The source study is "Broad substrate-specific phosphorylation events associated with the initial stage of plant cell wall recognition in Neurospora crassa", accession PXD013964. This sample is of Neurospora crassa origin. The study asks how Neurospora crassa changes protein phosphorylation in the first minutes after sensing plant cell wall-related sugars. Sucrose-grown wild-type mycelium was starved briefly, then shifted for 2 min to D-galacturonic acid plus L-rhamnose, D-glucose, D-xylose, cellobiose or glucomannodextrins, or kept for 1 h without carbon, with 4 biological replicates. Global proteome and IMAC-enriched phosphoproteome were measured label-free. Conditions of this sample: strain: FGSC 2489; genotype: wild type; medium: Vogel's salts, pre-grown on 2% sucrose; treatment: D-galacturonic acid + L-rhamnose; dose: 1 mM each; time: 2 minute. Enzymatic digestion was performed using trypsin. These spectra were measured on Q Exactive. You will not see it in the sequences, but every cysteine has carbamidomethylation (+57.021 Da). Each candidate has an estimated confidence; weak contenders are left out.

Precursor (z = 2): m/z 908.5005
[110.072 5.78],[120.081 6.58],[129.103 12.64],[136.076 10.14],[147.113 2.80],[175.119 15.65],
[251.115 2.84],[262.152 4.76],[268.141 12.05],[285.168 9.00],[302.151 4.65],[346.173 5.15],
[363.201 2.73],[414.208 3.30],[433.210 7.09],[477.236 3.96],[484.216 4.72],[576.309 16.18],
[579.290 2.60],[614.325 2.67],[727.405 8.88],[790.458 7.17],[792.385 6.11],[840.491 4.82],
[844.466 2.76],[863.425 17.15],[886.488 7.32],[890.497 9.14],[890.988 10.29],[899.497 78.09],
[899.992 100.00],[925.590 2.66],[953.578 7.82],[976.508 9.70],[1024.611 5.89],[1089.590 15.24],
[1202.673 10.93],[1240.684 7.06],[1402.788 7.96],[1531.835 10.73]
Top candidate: QRESIILIASENVTSR, high
Modifications: none | Molecular formula: C76H134N24O27 | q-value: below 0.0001 | Protein: Serine hydroxymethyltransferase, cytosolic (for, P34898) | Organism: Neurospora crassa
Assignments: 175.119 = y1, 262.152 = y2, 268.141 = b2-NH3, 285.168 = b2, 346.173 = y3-NH3, 363.201 = y3, 414.208 = b3, 484.216 = b4-NH3, 576.309 = y5, 614.325 = b5, 727.405 = b6, 792.385 = y7, 840.491 = b7, 844.466 = y15²⁺, 863.425 = y8, 899.497 = precursor-H2O²⁺, 899.992 = precursor-NH3²⁺, 953.578 = b8, 976.508 = y9, 1024.611 = b9, 1089.590 = y10, 1202.673 = y11, 1240.684 = b11, 1402.788 = y13, 1531.835 = y14